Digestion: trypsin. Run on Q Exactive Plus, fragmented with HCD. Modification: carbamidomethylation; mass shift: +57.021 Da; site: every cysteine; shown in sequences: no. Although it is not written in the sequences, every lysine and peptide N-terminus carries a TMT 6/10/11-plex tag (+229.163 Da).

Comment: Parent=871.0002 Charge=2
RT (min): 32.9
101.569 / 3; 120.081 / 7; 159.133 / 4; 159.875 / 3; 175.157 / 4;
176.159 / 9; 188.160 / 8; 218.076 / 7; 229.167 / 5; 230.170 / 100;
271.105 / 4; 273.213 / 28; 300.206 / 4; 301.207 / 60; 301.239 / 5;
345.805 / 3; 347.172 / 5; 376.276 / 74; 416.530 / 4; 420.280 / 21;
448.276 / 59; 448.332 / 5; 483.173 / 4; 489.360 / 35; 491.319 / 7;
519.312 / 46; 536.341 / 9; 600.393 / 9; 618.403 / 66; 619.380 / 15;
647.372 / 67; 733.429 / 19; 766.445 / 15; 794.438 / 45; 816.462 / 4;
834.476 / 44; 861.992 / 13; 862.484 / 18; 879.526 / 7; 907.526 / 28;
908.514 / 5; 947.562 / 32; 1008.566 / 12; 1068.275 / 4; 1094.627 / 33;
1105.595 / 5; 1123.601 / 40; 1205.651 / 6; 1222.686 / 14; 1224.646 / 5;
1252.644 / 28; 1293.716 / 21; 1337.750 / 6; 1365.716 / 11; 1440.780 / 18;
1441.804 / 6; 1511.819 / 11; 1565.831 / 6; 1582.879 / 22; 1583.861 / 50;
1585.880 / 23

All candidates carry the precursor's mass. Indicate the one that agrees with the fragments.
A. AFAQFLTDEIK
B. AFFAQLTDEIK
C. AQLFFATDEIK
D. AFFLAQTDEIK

(A)
Matched b and y ions per candidate: 20 for A, 17 for B, 12 for C and 15 for D.

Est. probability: 99%
Peak labels: imm F at 120.08, tag ion at 230.17, a_1 at 273.21, b_1 at 301.21, int. FAQ at 347.17, y_1 at 376.28, a_2 at 420.28, b_2 at 448.28, y_2 at 489.36, a_3 at 491.32, b_3 at 519.31, y_3-H2O at 600.39, y_3 at 618.40, a_4 at 619.38, b_4 at 647.37, y_4 at 733.43, a_5 at 766.45, b_5 at 794.44, y_5-H2O at 816.46, y_5 at 834.48, parent-H2O^2 at 861.99, parent-NH3^2 at 862.48, a_6 at 879.53, b_6 at 907.53, y_6 at 947.56, b_7 at 1008.57, y_7 at 1094.63, b_8-H2O at 1105.60, b_8 at 1123.60, y_8-NH3 at 1205.65, y_8 at 1222.69, a_9 at 1224.65, b_9 at 1252.64, y_9 at 1293.72, b_10 at 1365.72, y_10 at 1440.78